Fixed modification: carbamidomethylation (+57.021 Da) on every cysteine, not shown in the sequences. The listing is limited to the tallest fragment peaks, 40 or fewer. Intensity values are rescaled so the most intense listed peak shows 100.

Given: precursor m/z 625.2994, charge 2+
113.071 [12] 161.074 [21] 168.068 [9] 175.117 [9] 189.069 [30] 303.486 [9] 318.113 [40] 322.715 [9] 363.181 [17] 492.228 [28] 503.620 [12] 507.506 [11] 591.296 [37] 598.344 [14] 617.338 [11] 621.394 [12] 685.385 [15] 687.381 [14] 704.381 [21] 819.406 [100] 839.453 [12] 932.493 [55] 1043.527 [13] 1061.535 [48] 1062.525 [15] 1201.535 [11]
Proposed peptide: GMEIDLVEGMR
P(correct): 99%
Calculated monoisotopic mass: 1248.5842 Da
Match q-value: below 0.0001
Protein match: Chaperonin GroEL (groL2, A0A0D8FWT3)
Taxon: Ferrimicrobium acidiphilum
Peptide ends: one end was not made by the enzyme
Residues the ladder does not order: G1-M2, G9-M10
Annotated peaks: y(1) (175.12), y(3) (363.18), y(4) (492.23), y(5) (591.30), y(6) (704.38), y(7) (819.41), y(8) (932.49), y(9) (1061.54), b(2) (189.07), b(3) (318.11), y(9)-H2O (1043.53), a(2) (161.07)

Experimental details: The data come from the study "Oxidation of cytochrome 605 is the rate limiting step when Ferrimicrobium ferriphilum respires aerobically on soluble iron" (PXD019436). Sample species: Ferrimicrobium acidiphilum DSM 19497. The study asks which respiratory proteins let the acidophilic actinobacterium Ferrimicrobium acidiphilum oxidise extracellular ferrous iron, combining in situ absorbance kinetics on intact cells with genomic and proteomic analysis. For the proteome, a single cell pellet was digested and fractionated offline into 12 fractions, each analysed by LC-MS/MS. Recorded for this sample: strain: DSM 19497; material: cells. Digestion protease: trypsin. Acquired on Orbitrap Fusion with HCD.